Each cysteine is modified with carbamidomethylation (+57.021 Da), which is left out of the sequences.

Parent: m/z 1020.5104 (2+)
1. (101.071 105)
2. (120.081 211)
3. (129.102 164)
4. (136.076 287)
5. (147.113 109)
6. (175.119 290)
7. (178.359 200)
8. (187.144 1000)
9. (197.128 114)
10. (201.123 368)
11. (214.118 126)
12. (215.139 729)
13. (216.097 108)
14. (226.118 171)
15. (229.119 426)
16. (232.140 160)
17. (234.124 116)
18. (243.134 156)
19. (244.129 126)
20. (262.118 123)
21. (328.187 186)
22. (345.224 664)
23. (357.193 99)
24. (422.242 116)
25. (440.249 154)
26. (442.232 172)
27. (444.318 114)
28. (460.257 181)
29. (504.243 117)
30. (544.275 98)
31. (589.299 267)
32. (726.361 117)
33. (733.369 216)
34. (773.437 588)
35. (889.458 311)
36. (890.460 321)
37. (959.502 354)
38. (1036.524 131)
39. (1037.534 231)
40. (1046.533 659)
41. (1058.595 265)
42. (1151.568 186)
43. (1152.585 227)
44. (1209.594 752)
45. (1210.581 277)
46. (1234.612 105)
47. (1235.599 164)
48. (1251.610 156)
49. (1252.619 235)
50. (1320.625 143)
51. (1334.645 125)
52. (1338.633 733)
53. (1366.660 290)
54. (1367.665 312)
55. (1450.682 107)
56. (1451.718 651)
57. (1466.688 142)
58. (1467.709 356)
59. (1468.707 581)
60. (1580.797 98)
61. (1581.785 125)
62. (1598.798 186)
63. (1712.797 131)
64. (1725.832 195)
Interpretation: DLVNFLEYSGEPMKLER [very strong, 99%]
Modifications: none
Monoisotopic mass: 2039.0034 Da
Precursor error: +1.4 ppm
Share of listed intensity explained: 48%
Bonds covered: 10 of 16
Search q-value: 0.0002
Protein: Ubiquinol--cytochrome c reductase, cytochrome c1 (VC_0575, Q9KUE6)
Residues: 199-215
Taxon: Vibrio cholerae
Precursor neutral mass: 2039.006 Da
Fragment ions:
120.081  imm F
136.076  imm Y
175.119  y1
201.123  a2
214.118  internal VN
215.139  internal LE-CO
229.119  b2
234.124  internal NF-CO
243.134  internal LE
262.118  internal NF
328.187  b3
357.193  internal PMK
442.232  b4
504.243  internal NFLE
589.299  b5
726.361  y12^2
773.437  y6
959.502  y8
1046.533  y9
1209.594  y10
1320.625  y11-H2O
1338.633  y11
1451.718  y12
1580.797  y13-H2O
1581.785  y13-NH3
1598.798  y13

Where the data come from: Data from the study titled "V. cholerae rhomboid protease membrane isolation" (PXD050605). The sample was sourced from Vibrio cholerae O1 biovar El Tor str. N16961. Sample conditions: strain: N16961; material: membrane fraction; fraction: gel band 10. The proteins underwent trypsin digestion. The spectra were recorded on Orbitrap Fusion Lumos.